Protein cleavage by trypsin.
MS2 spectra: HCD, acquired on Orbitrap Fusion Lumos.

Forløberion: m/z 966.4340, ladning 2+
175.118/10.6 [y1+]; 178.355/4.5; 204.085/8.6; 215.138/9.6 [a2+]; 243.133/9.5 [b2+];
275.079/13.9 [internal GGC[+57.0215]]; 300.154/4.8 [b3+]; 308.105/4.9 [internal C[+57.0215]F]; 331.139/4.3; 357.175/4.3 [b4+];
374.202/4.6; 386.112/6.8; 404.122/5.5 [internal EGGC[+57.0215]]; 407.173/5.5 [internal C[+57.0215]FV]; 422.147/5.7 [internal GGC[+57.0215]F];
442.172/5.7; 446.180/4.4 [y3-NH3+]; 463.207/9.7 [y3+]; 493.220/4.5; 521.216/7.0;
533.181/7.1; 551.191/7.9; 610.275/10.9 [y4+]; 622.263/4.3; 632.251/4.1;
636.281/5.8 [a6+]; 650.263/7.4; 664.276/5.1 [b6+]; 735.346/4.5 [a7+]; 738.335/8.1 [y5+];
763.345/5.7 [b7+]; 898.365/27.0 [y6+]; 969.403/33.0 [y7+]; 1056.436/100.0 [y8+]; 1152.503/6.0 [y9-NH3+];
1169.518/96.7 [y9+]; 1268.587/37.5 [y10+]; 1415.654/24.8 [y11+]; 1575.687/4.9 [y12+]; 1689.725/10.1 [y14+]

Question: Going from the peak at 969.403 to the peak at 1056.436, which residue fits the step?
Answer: The spacing comes out at 87.033. That corresponds to serine (S), residue mass 87.032.

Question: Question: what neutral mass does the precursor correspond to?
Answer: Subtract 1.00728 from the m/z and multiply the result by 2: 1930.853 Da.

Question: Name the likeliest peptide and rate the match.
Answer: IEGGC[+57.0215]FVLSAC[+57.0215]QFC[+57.0215]QR - confident, 99%